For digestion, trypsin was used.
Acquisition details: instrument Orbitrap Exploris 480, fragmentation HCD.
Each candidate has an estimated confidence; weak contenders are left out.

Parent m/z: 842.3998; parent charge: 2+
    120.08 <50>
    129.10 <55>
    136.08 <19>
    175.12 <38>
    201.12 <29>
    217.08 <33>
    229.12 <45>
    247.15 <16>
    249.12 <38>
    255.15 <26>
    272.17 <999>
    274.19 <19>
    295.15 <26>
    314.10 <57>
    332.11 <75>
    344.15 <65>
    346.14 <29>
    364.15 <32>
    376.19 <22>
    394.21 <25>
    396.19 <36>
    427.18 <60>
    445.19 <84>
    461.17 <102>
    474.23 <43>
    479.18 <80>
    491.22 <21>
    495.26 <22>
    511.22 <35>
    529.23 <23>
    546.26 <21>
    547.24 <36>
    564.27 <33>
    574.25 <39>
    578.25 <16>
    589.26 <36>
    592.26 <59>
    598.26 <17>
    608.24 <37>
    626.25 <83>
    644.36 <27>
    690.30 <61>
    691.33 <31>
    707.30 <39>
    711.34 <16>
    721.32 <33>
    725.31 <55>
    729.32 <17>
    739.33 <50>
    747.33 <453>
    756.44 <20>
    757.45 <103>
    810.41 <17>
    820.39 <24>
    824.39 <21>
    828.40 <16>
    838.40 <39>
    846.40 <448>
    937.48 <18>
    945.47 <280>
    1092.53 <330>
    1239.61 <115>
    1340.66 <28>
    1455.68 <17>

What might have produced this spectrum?
IDDTFFVVGTDSDPR, confident

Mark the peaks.
imm(F) 120.08; y1 175.12; a2 201.12; int DT 217.08; b2 229.12; int FV 247.15; int TF 249.12; y2-NH3 255.15; y2 272.17; int FF 295.15; int DDT-H2O 314.10; int DDT 332.11; b3 344.15; int DTF-H2O 346.14; int DTF 364.15; int FFV 394.21; int TFF 396.19; b4-H2O 427.18; b4 445.19; y4 474.23; int DDTF 479.18; int TFFV 495.26; int DTFF 511.22; a5 564.27; b5-H2O 574.25; y5 589.26; b5 592.26; y6 690.30; a6 711.34; b6-H2O 721.32; y7-H2O 729.32; b6 739.33; y7 747.33; a7 810.41; b7-H2O 820.39; b7 838.40; y8 846.40; b8 937.48; y9 945.47; y10 1092.53; y11 1239.61; y12 1340.66; y13 1455.68

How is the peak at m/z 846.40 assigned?
The signal at m/z 846.40 is annotated y8: the last 8 residues (VGTDSDPR), charge 1+.